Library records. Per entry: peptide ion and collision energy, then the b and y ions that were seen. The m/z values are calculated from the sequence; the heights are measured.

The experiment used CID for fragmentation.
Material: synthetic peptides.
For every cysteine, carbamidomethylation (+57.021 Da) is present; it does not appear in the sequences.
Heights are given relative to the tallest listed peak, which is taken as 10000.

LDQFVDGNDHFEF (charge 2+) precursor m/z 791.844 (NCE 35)
[357.177,1400] b3
[433.177,200] y7^2
[442.197,400] y3
[490.691,900] y8^2
[504.245,1700] b4
[540.225,400] y9^2
[571.249,1100] b10^2
[579.256,500] y4
[603.314,5898] b5
[613.759,200] y10^2
[644.783,1700] b11^2
[677.789,2600] y11^2
[694.283,800] y5
[709.305,8301] b12^2
[718.341,2800] b6
[735.302,2400] y12^2
[775.362,1200] b7
[808.326,400] y6
[865.348,3899] y7
[889.405,500] b8
[980.374,10000] y8
[1004.432,300] b9
[1079.443,4199] y9
[1141.491,900] b10
[1226.511,2500] y10
[1288.559,700] b11
[1417.602,100] b12

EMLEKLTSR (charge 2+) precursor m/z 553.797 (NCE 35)
[261.090,2500] b2
[262.151,2500] y2
[363.199,6250] y3
[423.756,8750] y7^2
[476.283,10000] y4
[489.276,10000] y8^2
[503.217,2500] b4
[604.378,8750] y5
[733.420,7500] y6
[846.504,6250] y7

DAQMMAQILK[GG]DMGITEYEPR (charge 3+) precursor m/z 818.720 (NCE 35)
[272.172,3101] y2
[315.130,700] b3
[397.688,100] y6^2
[401.214,2100] y3
[446.170,800] b4
[454.230,300] y7^2
[482.740,200] y8^2
[548.261,200] y9^2
[564.278,6099] y4
[577.211,1500] b5
[605.774,500] y10^2
[622.810,700] b10^2
[648.248,2000] b6
[680.323,1801] b11^2
[693.320,5298] y5
[726.843,6001] y11^2
[745.844,1000] b12^2
[774.354,1400] b13^2
[776.307,2200] b7
[783.385,2800] y12^2
[794.368,10000] y6
[830.896,600] b14^2
[839.927,400] y13^2
[881.420,2700] b15^2
[889.391,3601] b8
[903.956,700] y14^2
[907.452,2100] y7
[939.475,4199] y15^2
[945.942,2800] b16^2
[964.473,4600] y8
[1002.475,4299] b9
[1004.995,2700] y16^2
[1027.473,3501] b17^2
[1070.515,5200] y17^2
[1091.995,5801] b18^2
[1095.514,600] y9
[1134.545,500] y18^2
[1210.541,1200] y10
[1244.613,1200] b10
[1359.640,400] b11
[1490.680,300] b12
[1547.702,300] b13
[1660.786,200] b14

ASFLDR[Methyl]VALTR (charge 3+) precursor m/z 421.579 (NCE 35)
[159.076,1000] b2
[230.648,100] y4^2
[276.167,200] y2
[280.182,100] y5^2
[306.145,400] b3
[352.690,300] b6^2
[365.240,700] y6^2
[389.251,1300] y3
[402.224,2000] b7^2
[437.743,700] b8^2
[460.288,1400] y4
[479.296,4199] y8^2
[494.285,200] b9^2
[544.809,200] b10^2
[552.830,10000] y9^2
[559.356,400] y5
[596.346,1500] y10^2
[704.373,200] b6